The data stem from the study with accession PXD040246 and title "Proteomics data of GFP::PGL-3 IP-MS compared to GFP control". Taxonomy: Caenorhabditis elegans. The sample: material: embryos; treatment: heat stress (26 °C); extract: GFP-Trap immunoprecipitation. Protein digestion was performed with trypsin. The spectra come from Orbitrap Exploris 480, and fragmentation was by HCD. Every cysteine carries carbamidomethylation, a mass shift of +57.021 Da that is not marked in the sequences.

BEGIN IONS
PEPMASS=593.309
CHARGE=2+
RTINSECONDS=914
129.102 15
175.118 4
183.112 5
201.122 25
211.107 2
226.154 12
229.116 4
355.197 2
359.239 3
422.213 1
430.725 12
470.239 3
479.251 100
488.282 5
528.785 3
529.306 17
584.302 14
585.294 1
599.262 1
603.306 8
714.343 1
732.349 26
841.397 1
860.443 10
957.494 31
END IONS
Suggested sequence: EVPKEDEIAR
Reliability: 0.99
Modified residues: none | Cleavages seen: 8 of 9 | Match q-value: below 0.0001 | Neutral mass: 1184.603 Da | Order not fixed by the main ion series: I8-A9
Assignments: 175.118 -> y1; 201.122 -> a2; 211.107 -> b2-H2O; 226.154 -> int PK; 229.116 -> b2; 355.197 -> int PKE; 359.239 -> y3; 422.213 -> y7-NH3^2; 430.725 -> y7^2; 479.251 -> y8^2; 488.282 -> y4; 528.785 -> y9^2; 584.302 -> precursor-H2O^2; 585.294 -> y5-H2O; 599.262 -> int PKEDE; 603.306 -> y5; 714.343 -> y6-H2O; 732.349 -> y6; 860.443 -> y7; 957.494 -> y8